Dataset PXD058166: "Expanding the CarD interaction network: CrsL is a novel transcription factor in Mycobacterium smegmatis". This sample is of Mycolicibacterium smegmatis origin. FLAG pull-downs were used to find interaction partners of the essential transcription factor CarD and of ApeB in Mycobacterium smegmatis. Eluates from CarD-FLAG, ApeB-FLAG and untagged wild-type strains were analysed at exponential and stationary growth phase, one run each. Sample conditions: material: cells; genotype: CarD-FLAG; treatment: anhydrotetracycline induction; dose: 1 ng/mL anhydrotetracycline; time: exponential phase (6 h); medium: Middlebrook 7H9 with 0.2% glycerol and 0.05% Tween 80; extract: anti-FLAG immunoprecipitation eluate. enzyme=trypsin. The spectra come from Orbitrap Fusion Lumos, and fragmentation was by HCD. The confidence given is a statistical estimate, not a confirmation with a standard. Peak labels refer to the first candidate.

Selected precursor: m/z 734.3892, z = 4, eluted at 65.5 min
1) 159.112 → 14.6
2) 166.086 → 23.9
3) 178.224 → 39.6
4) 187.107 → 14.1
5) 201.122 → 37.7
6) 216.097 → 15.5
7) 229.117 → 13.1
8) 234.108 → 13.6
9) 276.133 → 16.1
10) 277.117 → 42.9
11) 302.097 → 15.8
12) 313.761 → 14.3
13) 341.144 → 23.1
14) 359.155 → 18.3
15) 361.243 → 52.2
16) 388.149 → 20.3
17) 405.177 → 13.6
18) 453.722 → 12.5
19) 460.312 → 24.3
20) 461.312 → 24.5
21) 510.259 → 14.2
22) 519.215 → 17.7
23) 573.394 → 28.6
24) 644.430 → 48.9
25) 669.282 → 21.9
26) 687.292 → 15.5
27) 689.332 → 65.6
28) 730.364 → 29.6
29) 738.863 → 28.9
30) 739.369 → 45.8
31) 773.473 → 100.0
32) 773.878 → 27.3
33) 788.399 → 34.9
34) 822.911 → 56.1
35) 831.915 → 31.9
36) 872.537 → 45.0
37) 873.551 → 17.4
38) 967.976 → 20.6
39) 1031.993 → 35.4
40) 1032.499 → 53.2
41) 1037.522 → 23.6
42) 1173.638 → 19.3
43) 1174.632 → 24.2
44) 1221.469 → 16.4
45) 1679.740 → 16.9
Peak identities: VS-CO internal (159.112), VS internal (187.107), LS internal (201.122), EV internal (229.117), GDE internal (302.097), PNE internal (341.144), SVGD internal (359.155), y3 (361.243), y4 (460.312), b9-H2O(2+) (510.259), y5 (573.394), y6 (644.430), b12(2+) (689.332), b13(2+) (738.863), b13(2+)+i (739.369), y7 (773.473), b14(2+) (788.399), b15-H2O(2+) (822.911), b15(2+) (831.915), y8 (872.537), b19(2+) (1031.993), b19(2+)+i (1032.499), b9 (1037.522), y11 (1173.638), y11+i (1174.632)
Assignment: ELSIKHDVDPNEVVSVGDEVEALVLTK
Confidence in the match: fairly confident
Close rivals: none close
Mods: none | Monoisotopic mass: 2933.5233 Da | Explained intensity: 67% | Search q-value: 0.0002 | Species: Mycolicibacterium smegmatis | Observed mass: 2933.528 Da